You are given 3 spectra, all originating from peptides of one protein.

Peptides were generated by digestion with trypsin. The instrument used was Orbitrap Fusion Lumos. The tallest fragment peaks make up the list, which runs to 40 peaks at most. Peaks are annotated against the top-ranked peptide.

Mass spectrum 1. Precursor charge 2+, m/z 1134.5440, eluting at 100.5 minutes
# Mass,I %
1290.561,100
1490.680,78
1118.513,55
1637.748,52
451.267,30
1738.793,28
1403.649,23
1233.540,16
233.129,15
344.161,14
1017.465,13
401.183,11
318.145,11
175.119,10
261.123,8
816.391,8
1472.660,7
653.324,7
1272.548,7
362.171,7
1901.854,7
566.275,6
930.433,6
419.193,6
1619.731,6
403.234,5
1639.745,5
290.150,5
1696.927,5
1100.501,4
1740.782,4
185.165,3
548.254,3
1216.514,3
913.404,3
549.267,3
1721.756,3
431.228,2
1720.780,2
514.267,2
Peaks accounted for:
1290.56 y11
1490.68 y13
1118.51 y9
1637.75 y14
451.27 y3
1738.79 y15
1403.65 y12
1233.54 y10
233.13 int PY-CO
344.16 int PYT-H2O
1017.47 y8
318.15 int GPY
175.12 y1
261.12 int PY
816.39 y6
1472.66 y13-H2O
653.32 y5
1272.55 y11-H2O
362.17 int PYT
1901.85 y16
930.43 y7
419.19 int GPYT
1619.73 y14-H2O
1100.50 y9-H2O
185.17 a2
1216.51 y10-NH3
913.40 y7-NH3
549.27 y4-NH3
1721.76 y15-NH3
431.23 int LGPY
1720.78 y15-H2O
Proposed peptide: VLGPYTFSIGDTSNYSDYIR
ID confidence: secure

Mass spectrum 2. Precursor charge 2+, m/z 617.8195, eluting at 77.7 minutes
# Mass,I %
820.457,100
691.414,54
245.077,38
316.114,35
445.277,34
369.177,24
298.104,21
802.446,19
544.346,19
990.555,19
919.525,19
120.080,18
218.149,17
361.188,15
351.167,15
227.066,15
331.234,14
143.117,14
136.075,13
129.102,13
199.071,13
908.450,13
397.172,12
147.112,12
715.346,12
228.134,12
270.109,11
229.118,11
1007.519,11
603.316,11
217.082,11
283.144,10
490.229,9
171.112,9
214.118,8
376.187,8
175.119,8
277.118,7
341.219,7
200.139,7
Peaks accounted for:
820.46 y7
691.41 y6
245.08 b2
316.11 b3
445.28 y4
298.10 b3-H2O
802.45 y7-H2O
544.35 y5
990.56 y9
919.53 y8
120.08 imm F
218.15 y2
361.19 int FVN
227.07 b2-H2O
331.23 y3
143.12 int AV-CO
129.10 y1-H2O
397.17 b4-H2O
147.11 y1
228.13 int NL
229.12 int VE
217.08 a2
490.23 int EFVN
171.11 int AV
214.12 int VN
376.19 int VEF
277.12 int EF
200.14 y2-H2O
Proposed peptide: EDAVEFVNLAK
ID confidence: secure

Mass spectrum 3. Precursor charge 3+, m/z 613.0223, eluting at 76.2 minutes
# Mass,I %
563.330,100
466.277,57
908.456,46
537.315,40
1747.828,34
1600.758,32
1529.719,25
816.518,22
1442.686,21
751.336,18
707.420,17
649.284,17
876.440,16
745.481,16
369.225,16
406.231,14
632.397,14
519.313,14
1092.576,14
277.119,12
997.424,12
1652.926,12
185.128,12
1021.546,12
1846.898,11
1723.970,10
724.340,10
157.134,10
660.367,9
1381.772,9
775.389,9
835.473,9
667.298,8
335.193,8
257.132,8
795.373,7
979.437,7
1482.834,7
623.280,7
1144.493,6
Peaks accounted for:
908.46 b9
816.52 y8
707.42 b14-H2O++
745.48 y7
406.23 y4
632.40 y6
519.31 y5
1092.58 b11
1652.93 y16
185.13 b2
1021.55 b10
1723.97 y17
157.13 a2
1381.77 y13
335.19 y3
1482.83 y14
Proposed peptide: IAAVTHSNNIALIIASTK
ID confidence: secure
Apparently also in the isolation window: DAADHLQPLTDSVDAIR/3 at m/z 612.97, with b6 623.28, y6 660.37, b7 751.34, y7 775.39, y8 876.44

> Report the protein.
E1 ubiquitin-activating enzyme (g.42566, A0A1B6EJ56, Cuerna arida).

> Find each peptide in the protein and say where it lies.
IAAVTHSNNIALIIASTK (174-191), VLGPYTFSIGDTSNYSDYIR (268-287), EDAVEFVNLAK (352-362).

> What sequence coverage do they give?
5% of the sequence (49 out of 1051 residues).